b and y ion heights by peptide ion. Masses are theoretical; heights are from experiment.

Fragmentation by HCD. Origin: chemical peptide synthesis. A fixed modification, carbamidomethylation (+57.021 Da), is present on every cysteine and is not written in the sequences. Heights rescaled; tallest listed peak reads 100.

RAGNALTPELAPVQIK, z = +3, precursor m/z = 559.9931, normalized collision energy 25
1) {147.113, 1} y1
2) {200.109, 1} b4++
3) {235.627, 1} b5++
4) {260.197, 1} y2
5) {292.169, 5} b6++
6) {292.692, 5} y5++
7) {328.211, 1} y6++
8) {342.693, 25} b7++
9) {384.753, 1} y7++
10) {388.255, 1} y3
11) {391.219, 1} b8++
12) {399.210, 1} b4
13) {449.274, 1} y8++
14) {455.741, 3} b9++
15) {470.247, 18} b5
16) {487.324, 1} y4
17) {497.800, 100} y9++
18) {512.283, 5} b10++
19) {547.801, 3} b11++
20) {548.324, 12} y10++
21) {583.331, 28} b6
22) {584.377, 31} y5
23) {655.414, 17} y6
24) {684.379, 67} b7
25) {709.891, 1} b14++
26) {766.433, 1} b15++
27) {768.498, 16} y7
28) {897.540, 6} y8
29) {910.474, 9} b9
30) {994.593, 30} y9
31) {1023.558, 1} b10
32) {1094.595, 2} b11
33) {1095.641, 3} y10

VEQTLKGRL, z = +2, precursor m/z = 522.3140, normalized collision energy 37
1) {132.102, 1} y1
2) {229.118, 34} b2
3) {237.163, 2} y4++
4) {288.203, 3} y2
5) {293.705, 3} y5++
6) {344.229, 8} y6++
7) {345.224, 51} y3
8) {357.177, 10} b3
9) {408.259, 9} y7++
10) {456.767, 3} b8++
11) {458.225, 5} b4
12) {472.780, 22} y8++
13) {473.319, 74} y4
14) {586.404, 60} y5
15) {687.451, 100} y6
16) {815.510, 84} y7
17) {944.552, 26} y8

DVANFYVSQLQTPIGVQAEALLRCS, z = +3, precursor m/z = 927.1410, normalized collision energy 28
1) {215.103, 47} b2
2) {266.081, 56} y2
3) {422.182, 86} y3
4) {535.266, 39} y4
5) {547.251, 47} b5
6) {648.350, 32} y5
7) {707.380, 87} y13++
8) {719.387, 55} y6
9) {757.903, 66} y14++
10) {809.383, 53} b7
11) {848.429, 71} y7
12) {919.467, 100} y8
13) {1047.525, 55} y9
14) {1203.615, 54} y11
15) {1413.752, 64} y13

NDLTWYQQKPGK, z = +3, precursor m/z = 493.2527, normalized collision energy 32
1) {147.113, 31} y1
2) {204.134, 15} y2
3) {230.077, 64} b2
4) {301.187, 100} y3
5) {343.161, 23} b3
6) {343.203, 1} y6++
7) {424.735, 37} y7++
8) {429.282, 29} y4
9) {444.209, 6} b4
10) {517.775, 48} y8++
11) {557.341, 26} y5
12) {568.298, 49} y9++
13) {624.840, 10} y10++
14) {685.399, 33} y6
15) {848.462, 66} y7
16) {1034.542, 10} y8
17) {1135.589, 2} y9

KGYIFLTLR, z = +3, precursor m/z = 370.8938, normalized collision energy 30
1) {175.119, 40} y1
2) {186.124, 3} b2
3) {288.203, 21} y2
4) {349.187, 17} b3
5) {389.251, 100} y3
6) {462.271, 50} b4
7) {463.279, 10} y7++
8) {502.335, 57} y4
9) {609.340, 27} b5
10) {649.403, 10} y5

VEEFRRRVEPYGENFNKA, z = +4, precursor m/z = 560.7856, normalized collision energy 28
1) {218.150, 19} y2
2) {229.118, 10} b2
3) {240.134, 5} y4++
4) {297.156, 5} y5++
5) {332.193, 9} y3
6) {358.161, 2} b3
7) {401.219, 56} b9+++
8) {433.570, 4} b10+++
9) {479.261, 17} y4
10) {487.270, 5} b7++
11) {487.925, 20} b11+++
12) {506.932, 19} b12+++
13) {549.946, 76} b13+++
14) {587.960, 100} b14+++
15) {593.304, 19} y5
16) {601.325, 12} b9++
17) {628.327, 17} y15+++
18) {636.983, 44} b15+++
19) {674.998, 75} b16+++
20) {712.352, 7} y12++
21) {714.356, 10} y17+++
22) {717.696, 10} b17+++
23) {731.383, 11} b11++
24) {759.894, 12} b12++
25) {779.368, 8} y7
26) {824.416, 15} b13++
27) {881.437, 32} b14++
28) {954.971, 8} b15++
29) {1039.484, 7} y9